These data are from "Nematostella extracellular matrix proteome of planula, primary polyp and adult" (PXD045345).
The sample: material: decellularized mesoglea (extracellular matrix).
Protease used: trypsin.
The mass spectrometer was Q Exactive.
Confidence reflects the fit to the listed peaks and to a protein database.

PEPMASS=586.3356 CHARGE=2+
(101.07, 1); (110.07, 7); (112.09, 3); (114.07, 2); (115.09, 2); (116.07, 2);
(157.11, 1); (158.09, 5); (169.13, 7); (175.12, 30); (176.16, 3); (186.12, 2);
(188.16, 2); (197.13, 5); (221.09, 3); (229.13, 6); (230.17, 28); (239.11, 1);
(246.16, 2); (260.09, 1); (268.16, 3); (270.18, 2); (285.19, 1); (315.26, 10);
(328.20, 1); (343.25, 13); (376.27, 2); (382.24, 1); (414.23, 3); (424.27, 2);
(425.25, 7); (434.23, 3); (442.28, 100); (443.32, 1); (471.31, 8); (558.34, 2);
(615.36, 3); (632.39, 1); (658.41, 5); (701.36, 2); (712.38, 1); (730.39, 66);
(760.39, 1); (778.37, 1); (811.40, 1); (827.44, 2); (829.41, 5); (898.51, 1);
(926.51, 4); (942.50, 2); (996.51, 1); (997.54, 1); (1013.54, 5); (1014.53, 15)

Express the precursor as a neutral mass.
The calculation (m/z − 1.00728) × 2 returns 1170.657 Da.

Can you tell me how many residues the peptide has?
Number of residues: 9.

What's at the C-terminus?
That is arginine (R).

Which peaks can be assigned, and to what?
175.12 [y(1) +R]; 246.16 [y(2) +A]; 442.28 [y(4) +PV]; 701.36 [y(7) +SGD]; 829.41 [y(8) +Q]; 343.25 [b(1) +(+229.16)-I]; 471.31 [b(2) +Q]; 558.34 [b(3) +S]; 615.36 [b(4) +G]; 730.39 [b(5) +D]; 827.44 [b(6) +P]; 926.51 [b(7) +V]; 997.54 [b(8) +A]; 157.11 [y(1)-18]; 158.09 [y(1)-17]; 229.13 [y(2)-17]; 328.20 [y(3)-17]; 424.27 [y(4)-18]; 425.25 [y(4)-17]; 811.40 [y(8)-18]; 712.38 [b(5)-18]; 315.26 [a(1)]; 443.32 [a(2)]; 898.51 [a(7)]; 169.13 [internal PV-28]; 197.13 [internal PV]; 260.09 [internal SGD]; 268.16 [internal PVA]; 101.07 [imm Q]; 112.09 [imm R-17]; 230.17 [whole tag]

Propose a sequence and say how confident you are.
(+229.16)-IQSGDPVAR (99%)